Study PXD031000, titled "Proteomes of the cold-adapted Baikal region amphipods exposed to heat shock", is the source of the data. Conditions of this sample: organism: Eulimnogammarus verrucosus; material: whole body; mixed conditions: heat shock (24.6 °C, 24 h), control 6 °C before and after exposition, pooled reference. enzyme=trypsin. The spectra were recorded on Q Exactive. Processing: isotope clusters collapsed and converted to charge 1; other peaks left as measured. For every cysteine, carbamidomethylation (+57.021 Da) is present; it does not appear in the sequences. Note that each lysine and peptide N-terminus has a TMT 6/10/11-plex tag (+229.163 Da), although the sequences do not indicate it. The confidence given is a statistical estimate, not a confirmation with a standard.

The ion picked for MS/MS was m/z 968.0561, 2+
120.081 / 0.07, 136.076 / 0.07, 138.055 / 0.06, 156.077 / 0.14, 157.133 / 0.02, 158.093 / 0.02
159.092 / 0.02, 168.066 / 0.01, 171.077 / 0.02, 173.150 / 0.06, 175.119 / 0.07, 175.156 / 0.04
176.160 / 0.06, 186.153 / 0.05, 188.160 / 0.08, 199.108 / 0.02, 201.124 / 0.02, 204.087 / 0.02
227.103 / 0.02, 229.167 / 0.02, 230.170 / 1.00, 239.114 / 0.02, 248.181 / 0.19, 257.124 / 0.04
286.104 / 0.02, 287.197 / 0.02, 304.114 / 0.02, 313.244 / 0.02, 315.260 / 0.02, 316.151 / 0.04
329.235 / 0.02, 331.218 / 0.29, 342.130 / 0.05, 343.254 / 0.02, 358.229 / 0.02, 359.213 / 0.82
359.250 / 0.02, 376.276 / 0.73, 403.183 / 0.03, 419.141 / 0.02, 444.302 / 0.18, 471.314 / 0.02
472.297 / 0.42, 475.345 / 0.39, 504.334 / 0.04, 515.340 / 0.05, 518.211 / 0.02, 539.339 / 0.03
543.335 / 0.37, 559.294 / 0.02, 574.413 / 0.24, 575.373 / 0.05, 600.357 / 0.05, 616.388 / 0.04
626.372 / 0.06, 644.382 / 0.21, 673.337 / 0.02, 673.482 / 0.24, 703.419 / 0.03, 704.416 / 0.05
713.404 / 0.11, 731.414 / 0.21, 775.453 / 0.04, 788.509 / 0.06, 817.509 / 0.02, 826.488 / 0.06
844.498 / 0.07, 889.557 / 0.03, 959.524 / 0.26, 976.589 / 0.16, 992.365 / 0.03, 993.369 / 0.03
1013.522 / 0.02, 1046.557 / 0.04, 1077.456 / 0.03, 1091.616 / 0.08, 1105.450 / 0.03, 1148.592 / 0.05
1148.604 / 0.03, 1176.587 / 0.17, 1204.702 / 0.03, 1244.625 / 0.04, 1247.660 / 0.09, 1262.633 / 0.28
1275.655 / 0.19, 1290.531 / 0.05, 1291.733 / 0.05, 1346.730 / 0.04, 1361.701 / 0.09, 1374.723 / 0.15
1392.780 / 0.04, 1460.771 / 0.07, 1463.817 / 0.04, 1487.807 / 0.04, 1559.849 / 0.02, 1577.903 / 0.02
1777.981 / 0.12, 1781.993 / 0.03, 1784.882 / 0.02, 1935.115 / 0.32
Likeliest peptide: EIATSLDSTDVVVK, near certain
Modifications: only the fixed ones; Monoisotopic mass: 1934.0978 Da; Explained intensity: 72%; Measured neutral mass: 1934.098 Da; Order not shown by the fragments: none
Peak identities: 376.276 (y1), 475.345 (y2), 574.413 (y3), 673.482 (y4), 788.509 (y5), 889.557 (y6), 976.589 (y7), 1091.616 (y8), 1204.702 (y9), 1291.733 (y10), 1392.780 (y11), 1463.817 (y12), 359.213 (b1), 472.297 (b2), 543.335 (b3), 644.382 (b4), 731.414 (b5), 844.498 (b6), 959.524 (b7), 1046.557 (b8), 1262.633 (b10), 1361.701 (b11), 1460.771 (b12), 1559.849 (b13), 359.250 (y1-NH3), 626.372 (b4-H2O), 713.404 (b5-H2O), 826.488 (b6-H2O), 1244.625 (b10-H2O), 331.218 (a1), 444.302 (a2), 515.340 (a3), 616.388 (a4), 703.419 (a5), 1935.115 (p), 201.124 (internal SL), 286.104 (internal DST-H2O), 304.114 (internal DST), 316.151 (internal SLD), 403.183 (internal SLDS), 419.141 (internal DSTD), 230.170 (tag ion)